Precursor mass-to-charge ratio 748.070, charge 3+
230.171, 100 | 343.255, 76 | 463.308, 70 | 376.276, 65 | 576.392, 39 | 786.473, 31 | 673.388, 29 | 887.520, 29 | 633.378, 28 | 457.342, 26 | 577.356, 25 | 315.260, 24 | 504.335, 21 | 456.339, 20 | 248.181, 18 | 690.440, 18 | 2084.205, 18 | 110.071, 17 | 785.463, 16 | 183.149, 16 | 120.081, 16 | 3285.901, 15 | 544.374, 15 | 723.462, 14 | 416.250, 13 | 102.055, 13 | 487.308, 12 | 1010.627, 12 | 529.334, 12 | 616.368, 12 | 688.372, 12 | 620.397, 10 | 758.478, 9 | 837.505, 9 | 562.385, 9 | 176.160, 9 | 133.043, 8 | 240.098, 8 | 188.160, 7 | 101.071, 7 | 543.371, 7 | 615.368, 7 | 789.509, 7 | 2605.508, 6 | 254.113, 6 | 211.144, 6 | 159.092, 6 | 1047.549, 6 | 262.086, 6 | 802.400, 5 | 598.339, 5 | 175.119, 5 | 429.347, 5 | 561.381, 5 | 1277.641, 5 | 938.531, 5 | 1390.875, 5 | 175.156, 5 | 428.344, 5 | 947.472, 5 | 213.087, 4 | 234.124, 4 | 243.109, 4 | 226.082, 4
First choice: [TMT6plex]-WLSGLTC[Carbamidomethyl]TEQNFISK[TMT6plex] (confidence 99%)
Monoisotopic mass: 2241.1869 Da
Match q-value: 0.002
Source protein: S-formylglutathione hydrolase (ESD, P10768)
Stretches of unproven order: T8-E9
Interpreted peaks: 101.071 = Imm-Q; 102.055 = Imm-E; 120.081 = Imm-F; 133.043 = Imm-C(cam); 159.092 = Imm-W; 230.171 = cleaved tag; 376.276 = y1; 416.250 = b1; 463.308 = y2; 529.334 = b2; 576.392 = y3; 616.368 = b3; 673.388 = b4; 723.462 = y4; 758.478 = a5; 786.473 = b5; 837.505 = y5; 887.520 = b6; 1047.549 = b7; 1277.641 = b9

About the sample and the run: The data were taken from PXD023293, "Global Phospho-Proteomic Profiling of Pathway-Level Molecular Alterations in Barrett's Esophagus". This one is from Homo sapiens. Conditions of this sample: material: esophageal biopsy; multiplexed: Barrett's esophagus, paired adjacent normal and non-Barrett's control biopsies. Digestion was done with trypsin. Acquisition was done on Q Exactive HF-X. Processing: isotope clusters collapsed and converted to charge 1; other peaks left as measured.